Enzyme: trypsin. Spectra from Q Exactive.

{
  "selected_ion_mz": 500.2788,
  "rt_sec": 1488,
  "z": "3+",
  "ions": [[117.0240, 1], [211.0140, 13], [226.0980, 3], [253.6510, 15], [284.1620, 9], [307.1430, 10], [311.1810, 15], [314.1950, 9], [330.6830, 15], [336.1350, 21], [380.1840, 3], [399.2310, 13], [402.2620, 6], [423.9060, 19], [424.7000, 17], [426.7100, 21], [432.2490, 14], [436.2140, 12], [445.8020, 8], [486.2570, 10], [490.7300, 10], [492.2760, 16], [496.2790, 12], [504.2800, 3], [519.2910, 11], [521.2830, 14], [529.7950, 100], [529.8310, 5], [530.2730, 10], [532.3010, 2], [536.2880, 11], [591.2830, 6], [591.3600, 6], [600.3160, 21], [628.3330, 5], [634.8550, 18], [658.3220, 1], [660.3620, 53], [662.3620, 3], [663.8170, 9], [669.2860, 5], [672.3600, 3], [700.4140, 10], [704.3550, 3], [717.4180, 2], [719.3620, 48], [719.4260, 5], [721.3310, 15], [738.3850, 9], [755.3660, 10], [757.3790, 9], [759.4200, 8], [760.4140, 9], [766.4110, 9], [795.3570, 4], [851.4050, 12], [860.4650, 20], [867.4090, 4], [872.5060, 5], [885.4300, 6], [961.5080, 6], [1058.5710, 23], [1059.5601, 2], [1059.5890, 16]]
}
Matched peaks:
660.3620: y6
330.6830: y6(2+)
759.4200: y7
860.4650: y8
961.5080: y9
1058.5710: y10
529.7950: y10(2+)
634.8550: y12(2+)
521.2830: y10-17(2+)
Matches:
- TEPLPTTVPGHPPR, fairly high
PTMs: none
Calculated mass: 1497.7940 Da
Precursor mass error: +13.7 ppm
Cleavages seen: 6 of 13
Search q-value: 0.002
Measured neutral mass: 1497.815 Da